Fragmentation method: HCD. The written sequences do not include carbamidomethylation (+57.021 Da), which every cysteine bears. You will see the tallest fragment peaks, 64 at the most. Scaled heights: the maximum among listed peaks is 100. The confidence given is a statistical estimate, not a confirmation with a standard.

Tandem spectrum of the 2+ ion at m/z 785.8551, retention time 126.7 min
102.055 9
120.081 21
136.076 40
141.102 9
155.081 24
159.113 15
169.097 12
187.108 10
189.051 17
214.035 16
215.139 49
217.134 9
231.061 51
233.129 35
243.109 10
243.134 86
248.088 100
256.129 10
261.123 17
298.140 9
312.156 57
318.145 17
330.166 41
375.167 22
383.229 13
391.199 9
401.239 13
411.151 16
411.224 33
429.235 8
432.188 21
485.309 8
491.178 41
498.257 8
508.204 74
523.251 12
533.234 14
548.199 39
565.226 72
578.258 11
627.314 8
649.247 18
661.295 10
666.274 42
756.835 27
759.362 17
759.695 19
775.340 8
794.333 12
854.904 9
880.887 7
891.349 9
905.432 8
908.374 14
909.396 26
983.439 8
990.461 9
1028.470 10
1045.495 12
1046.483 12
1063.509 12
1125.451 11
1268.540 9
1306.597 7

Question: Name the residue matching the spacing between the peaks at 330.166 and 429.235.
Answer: Peak-to-peak difference 99.069; matches valine (V), residue mass 99.068.

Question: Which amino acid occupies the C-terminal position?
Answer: Aspartate, symbol D.

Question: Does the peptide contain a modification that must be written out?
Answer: No, there is none to report.

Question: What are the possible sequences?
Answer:
#1 LESVSFNQTGPYND: near certain

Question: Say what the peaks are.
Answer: 248.088 y2 | 411.151 y3 | 508.204 y4 | 565.226 y5 | 666.274 y6 | 794.333 y7 | 908.374 y8 | 243.134 b2 | 330.166 b3 | 429.235 b4 | 905.432 b8 | 1063.509 b10 | 231.061 y2-NH3 | 491.178 y4-NH3 | 548.199 y5-NH3 | 649.247 y6-NH3 | 891.349 y8-NH3 | 1125.451 y10-NH3 | 312.156 b3-H2O | 411.224 b4-H2O | 498.257 b5-H2O | 759.362 b7-H2O | 1045.495 b10-H2O | 1046.483 b10-NH3 | 1306.597 b12-NH3 | 215.139 a2 | 401.239 a4 | 155.081 int GP | 159.113 int SV-CO | 169.097 int SV-H2O | 187.108 int SV | 233.129 int PY-CO | 243.109 int NQ | 256.129 int TGP | 261.123 int PY | 318.145 int GPY | 375.167 int PYN | 432.188 int GPYN | 102.055 immonium E | 120.081 immonium F | 136.076 immonium Y

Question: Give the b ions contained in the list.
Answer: b2, b3, b4, b8 and b10.